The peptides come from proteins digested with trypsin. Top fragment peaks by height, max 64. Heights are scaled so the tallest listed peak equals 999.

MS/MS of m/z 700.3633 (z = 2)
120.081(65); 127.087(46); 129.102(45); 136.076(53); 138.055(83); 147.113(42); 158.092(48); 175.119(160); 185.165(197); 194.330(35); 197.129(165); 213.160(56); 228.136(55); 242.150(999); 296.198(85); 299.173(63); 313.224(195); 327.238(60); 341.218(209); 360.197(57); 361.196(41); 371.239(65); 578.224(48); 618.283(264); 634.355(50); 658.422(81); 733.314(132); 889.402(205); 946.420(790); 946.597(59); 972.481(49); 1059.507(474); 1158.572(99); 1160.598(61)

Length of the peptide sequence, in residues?
Its length is 14 residues.

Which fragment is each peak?
y1: 175.119
y3: 360.197
y5: 618.283
y6: 733.314
y8: 889.402
y9: 946.420
y10: 1059.507
y11: 1158.572
b3: 242.150
b4: 341.218
y1-NH3: 158.092
a4: 313.224
internal LV-CO: 185.165
internal LV: 213.160
internal IGG: 228.136

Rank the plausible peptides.
GALVIGGVDEENAR
Estimated probability: 0.99

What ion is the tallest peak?
m/z 242.150: b3, the first 3 residues (GAL), charge 1+.

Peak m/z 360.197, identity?
The m/z 360.197 peak is y3, meaning the last 3 residues (NAR), charge 1+.

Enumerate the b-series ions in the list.
b3 and b4.

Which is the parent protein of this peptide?
Sushi domain-containing protein (PTSG_13105, F2URH4, Salpingoeca rosetta), residues 950 to 963.